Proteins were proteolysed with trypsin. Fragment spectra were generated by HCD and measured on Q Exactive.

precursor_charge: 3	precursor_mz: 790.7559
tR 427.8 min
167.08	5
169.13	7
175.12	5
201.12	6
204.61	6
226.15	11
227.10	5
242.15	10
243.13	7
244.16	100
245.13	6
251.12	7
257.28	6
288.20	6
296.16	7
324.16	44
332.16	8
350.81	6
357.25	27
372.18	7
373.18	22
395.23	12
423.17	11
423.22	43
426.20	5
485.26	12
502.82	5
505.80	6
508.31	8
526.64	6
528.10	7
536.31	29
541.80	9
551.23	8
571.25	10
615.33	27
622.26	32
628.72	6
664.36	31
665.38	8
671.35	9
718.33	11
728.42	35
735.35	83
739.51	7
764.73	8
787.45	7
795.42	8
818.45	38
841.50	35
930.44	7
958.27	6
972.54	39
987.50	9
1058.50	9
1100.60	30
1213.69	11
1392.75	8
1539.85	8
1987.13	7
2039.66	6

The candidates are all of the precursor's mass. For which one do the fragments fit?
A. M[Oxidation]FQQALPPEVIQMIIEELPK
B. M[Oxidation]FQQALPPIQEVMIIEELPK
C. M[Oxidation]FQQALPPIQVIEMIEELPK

Select A (M[Oxidation]FQQALPPEVIQMIIEELPK). For the b and y ions, the match counts are 14 for A, 12 for B and 9 for C.

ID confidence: secure
Interpreted peaks:
y2: 244.16
b6: 735.35
int. PPE: 324.16
int. PPEV: 423.22
y8: 972.54
y14^2: 818.45
y7: 841.50
y6: 728.42
b5: 622.26
int. PPEVIQ: 664.36
y9: 1100.60
int. PPEVI: 536.31
y3: 357.25
y5: 615.33
int. IIEE: 485.26
y10: 1213.69
b6-17: 718.33
b3: 423.17
y2-18: 226.15
int. IQ: 242.15
b6-64: 671.35
y9-18^2: 541.80
b9: 1058.50
b4: 551.23
int. IE: 243.13
int. IEE: 372.18
int. MI: 245.13
int. PE: 227.10